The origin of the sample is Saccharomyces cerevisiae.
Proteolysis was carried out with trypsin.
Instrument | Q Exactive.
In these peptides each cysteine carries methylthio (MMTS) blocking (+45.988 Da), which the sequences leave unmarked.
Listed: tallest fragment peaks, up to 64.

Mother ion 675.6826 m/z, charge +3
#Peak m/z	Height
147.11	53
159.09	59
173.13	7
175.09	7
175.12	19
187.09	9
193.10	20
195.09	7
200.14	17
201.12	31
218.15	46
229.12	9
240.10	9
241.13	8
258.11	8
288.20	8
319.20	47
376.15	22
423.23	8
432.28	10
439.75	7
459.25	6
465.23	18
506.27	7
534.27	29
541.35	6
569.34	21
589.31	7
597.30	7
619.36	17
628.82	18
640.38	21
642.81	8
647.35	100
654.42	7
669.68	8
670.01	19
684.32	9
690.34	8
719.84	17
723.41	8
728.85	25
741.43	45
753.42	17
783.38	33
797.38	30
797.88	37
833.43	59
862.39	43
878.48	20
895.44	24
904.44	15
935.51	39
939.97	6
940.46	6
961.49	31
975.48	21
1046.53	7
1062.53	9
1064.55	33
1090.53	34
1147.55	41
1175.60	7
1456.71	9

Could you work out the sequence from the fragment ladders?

At charge 3+, a precursor m/z of 675.6826 gives a neutral mass of 2024.026 Da.

y-ion ladder, read starting at the C-terminus, from H2O plus a proton (19.018):
y1 147.11: +128.09 = K
y2 218.15: +71.04 = A
y3 319.20: +101.05 = T
y4 432.28: +113.08 = L/I
y5 569.34: +137.06 = H
y6 640.38: +71.04 = A
y7 741.43: +101.05 = T
y8 878.48: +137.05 = H
y9 935.51: +57.03 = G
y10 1064.55: +129.04 = E
Mass difference, last y ion to MH+: 960.48 = a gap, left open

From a start of one proton (1.007), the b ions read from the N-terminal end:
b ion 534.27: +533.26 = a gap, left open
b ion 647.35: +113.08 = L/I
b ion 833.43: +186.08 = W
b ion 961.49: +128.06 = Q
b ion 1090.53: +129.04 = E
b ion 1147.55: +57.02 = G
b ion 1456.71: +309.16 = a gap, left open

These steps get as far as (533.26 Da)LWQEGHTAHLTAK, leaving the gaps open. I and L are not distinguished.

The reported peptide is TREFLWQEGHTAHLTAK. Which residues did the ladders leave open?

533.26: TREF, 533.260 by calculation
Calculated mass 2024.023 Da; observed 2024.026 Da.

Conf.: 0.99
Assigned peaks: 147.11 is y1, 159.09 is immonium W, 195.09 is int(GH), 200.14 is y2-H2O, 201.12 is y2-NH3, 218.15 is y2, 240.10 is int(QE-H2O), 241.13 is b2-NH3, 258.11 is int(QE), 319.20 is y3, 423.23 is int(TAHL), 432.28 is y4, 439.75 is y8 2+, 459.25 is y9-H2O 2+, 506.27 is a4, 534.27 is b4, 569.34 is y5, 619.36 is a5, 640.38 is y6, 642.81 is b10 2+, 647.35 is b5, 669.68 is parent-H2O 3+, 670.01 is parent-NH3 3+, 684.32 is b11-H2O 2+, 719.84 is b12-H2O 2+, 723.41 is y7-H2O, 728.85 is b12 2+, 741.43 is y7, 797.38 is b13 2+, 797.88 is b13 2+ iso1, 833.43 is b6, 878.48 is y8, 895.44 is b15-H2O 2+, 904.44 is b15 2+, 935.51 is y9, 939.97 is b16 2+, 961.49 is b7, 1046.53 is y10-H2O, 1062.53 is a8, 1064.55 is y10, 1090.53 is b8, 1147.55 is b9, 1456.71 is b12